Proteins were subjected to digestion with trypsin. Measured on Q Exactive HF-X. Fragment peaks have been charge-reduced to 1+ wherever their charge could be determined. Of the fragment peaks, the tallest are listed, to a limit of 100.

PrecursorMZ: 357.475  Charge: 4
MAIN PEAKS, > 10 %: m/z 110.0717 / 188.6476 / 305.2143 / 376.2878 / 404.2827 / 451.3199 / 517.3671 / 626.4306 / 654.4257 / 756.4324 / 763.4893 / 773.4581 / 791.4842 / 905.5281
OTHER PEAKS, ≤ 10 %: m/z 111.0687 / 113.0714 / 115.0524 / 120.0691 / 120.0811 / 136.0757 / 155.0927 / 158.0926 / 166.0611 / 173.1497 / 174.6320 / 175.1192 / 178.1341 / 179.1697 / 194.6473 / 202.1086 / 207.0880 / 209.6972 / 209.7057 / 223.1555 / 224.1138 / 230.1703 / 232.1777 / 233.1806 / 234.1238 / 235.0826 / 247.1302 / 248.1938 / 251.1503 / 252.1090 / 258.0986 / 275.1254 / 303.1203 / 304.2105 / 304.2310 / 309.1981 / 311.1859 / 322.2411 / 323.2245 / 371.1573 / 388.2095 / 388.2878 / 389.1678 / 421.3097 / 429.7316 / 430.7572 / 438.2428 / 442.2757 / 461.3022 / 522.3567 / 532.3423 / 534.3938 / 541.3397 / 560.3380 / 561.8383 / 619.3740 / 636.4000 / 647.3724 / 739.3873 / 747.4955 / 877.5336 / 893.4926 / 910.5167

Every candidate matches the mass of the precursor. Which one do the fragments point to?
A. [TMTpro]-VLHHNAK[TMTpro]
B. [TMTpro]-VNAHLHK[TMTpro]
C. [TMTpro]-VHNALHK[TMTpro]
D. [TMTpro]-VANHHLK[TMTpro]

The answer is [TMTpro]-VLHHNAK[TMTpro], option A. Matches among the b and y ions: 10 for A, 2 for B, 3 for C and 2 for D.

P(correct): 99%
Annotated peaks: [(110.07, "immonium H"), (223.16, "int. LH-CO"), (224.11, "int. HN-CO"), (247.13, "int. HH-CO"), (251.15, "int. LH"), (252.11, "int. HN"), (275.13, "int. HH"), (305.21, "tag ion"), (376.29, "a1+"), (388.21, "int. LHH"), (389.17, "int. HHN"), (404.28, "b1+"), (451.32, "y1+"), (517.37, "b2+"), (522.36, "y2+"), (619.37, "y3-NH3+"), (626.43, "a3+"), (636.40, "y3+"), (654.43, "b3+"), (756.43, "y4-NH3+"), (763.49, "a4+"), (773.46, "y4+"), (791.48, "b4+"), (877.53, "a5+"), (893.49, "y5-NH3+"), (905.53, "b5+"), (910.52, "y5+")]